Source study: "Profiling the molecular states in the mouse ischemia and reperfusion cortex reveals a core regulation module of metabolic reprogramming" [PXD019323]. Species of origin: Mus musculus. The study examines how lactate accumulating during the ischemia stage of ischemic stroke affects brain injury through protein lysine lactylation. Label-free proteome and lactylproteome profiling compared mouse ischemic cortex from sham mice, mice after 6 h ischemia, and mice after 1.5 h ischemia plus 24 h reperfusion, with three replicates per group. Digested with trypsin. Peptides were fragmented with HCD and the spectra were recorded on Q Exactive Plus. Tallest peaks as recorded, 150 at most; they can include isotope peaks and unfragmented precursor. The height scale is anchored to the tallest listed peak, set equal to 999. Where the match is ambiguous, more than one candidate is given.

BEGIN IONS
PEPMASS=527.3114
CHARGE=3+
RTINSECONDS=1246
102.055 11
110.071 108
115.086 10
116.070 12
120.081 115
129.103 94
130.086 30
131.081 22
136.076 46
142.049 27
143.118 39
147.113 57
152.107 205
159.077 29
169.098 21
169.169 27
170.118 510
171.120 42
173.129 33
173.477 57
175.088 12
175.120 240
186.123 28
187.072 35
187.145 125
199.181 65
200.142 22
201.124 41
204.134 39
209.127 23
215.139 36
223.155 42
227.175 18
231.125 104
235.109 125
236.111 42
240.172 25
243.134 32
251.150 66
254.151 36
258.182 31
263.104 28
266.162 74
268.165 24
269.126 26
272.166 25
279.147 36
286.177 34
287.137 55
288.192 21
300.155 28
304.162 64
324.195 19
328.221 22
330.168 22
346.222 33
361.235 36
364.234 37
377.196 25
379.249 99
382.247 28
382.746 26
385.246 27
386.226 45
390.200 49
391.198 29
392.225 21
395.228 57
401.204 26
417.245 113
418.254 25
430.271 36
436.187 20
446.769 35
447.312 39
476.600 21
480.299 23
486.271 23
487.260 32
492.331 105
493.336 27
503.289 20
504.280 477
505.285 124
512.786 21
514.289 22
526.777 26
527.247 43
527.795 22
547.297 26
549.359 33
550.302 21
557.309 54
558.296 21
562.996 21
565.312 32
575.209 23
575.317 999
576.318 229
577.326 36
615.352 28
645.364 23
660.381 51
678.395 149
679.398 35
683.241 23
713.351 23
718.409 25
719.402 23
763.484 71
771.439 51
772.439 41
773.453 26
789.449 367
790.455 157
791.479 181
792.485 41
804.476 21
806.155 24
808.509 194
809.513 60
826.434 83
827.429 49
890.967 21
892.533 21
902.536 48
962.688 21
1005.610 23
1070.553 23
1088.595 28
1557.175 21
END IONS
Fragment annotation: y(1) +R (175.120), y(2) +E (304.162), y(3) +L (417.245), y(3)(2+) (209.127), y(4) +S (504.280), y(5) +A (575.317), y(6) +K(hib) (789.449), y(6)(2+) (395.228), y(7) +L (902.536), y(9) +EG (1088.595), b(2) +KH (266.162), b(3) +I (379.249), b(4) +I (492.331), b(6) +EG (678.395), b(7) +L (791.479), b(8) +K(hib) (1005.610), y(2)-17 (287.137), y(4)-18 (486.271), y(5)-18 (557.309), y(6)-18 (771.439), y(6)-18(2+) (386.226), b(3)-18 (361.235), b(6)-18 (660.381), a(7) (763.484), internal-AS-28 (131.081), internal-AS (159.077), internal-SL-28 (173.129), internal-EG (187.072), internal-II-28 (199.181), internal-SL (201.124), internal-IE-28 (215.139), internal-HI-28 (223.155), internal-II (227.175), internal-IE (243.134), internal-HI (251.150), internal-K(hib)A-28 (258.182), internal-K(hib)A (286.177), internal-IEG (300.155), internal-LK(hib) (328.221), internal-SLE (330.168), internal-HII (364.234), internal-GLK(hib) (385.246), internal-ASLE (401.204), internal-EGLK(hib) (514.289), E immonium (102.055), H immonium (110.071), b(4) M+1 (493.336), y(4) M+1 (505.285), y(5) M+1 (576.318), y(5) M+2 (577.326), b(6) M+1 (679.398), y(6)-18 M+1 (772.439), y(6) M+1 (790.455), b(7) M+1 (792.485)
Assignment: KHIIEGLK(hib)ASLER
Est. probability: 90%
Next best: nothing close
Monoisotopic mass: 1578.9093 Da
Precursor mass error: +1.9 ppm
Backbone bonds with an ion: 10 of 12
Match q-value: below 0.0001
Protein match: Voltage-gated potassium channel subunit beta-2 (Kcnab2, P62482)
Order not shown by the fragments: K1-H2, E5-G6